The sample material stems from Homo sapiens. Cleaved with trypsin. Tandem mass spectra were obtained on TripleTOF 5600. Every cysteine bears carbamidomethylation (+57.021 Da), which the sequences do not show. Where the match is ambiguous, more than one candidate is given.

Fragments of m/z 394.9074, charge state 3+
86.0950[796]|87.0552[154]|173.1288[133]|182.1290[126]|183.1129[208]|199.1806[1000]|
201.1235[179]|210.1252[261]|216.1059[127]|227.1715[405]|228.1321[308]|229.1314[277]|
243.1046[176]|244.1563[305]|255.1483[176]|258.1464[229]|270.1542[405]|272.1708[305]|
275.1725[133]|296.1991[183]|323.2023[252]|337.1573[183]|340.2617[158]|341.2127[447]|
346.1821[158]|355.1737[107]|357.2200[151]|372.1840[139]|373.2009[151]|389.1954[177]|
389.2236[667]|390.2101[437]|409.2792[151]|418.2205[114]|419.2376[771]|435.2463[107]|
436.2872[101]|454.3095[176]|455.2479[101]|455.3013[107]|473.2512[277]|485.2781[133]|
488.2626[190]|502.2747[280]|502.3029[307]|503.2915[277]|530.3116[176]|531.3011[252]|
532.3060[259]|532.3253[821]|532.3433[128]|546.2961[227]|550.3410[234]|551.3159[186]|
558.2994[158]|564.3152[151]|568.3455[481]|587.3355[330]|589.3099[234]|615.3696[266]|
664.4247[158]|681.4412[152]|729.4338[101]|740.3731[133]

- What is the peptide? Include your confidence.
  * QVIINLINQK, probability 98%

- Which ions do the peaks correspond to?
  86.0950: imm L/I
87.0552: imm N
210.1252: b2-H2O
228.1321: b2
258.1464: y2-NH3
275.1725: y2
323.2023: b3-H2O
341.2127: b3
372.1840: y3-NH3
389.2236: y3
436.2872: b4-H2O
454.3095: b4
485.2781: y4-NH3
502.3029: y4
550.3410: b5-H2O
551.3159: b5-NH3
568.3455: b5
681.4412: b6
729.4338: y6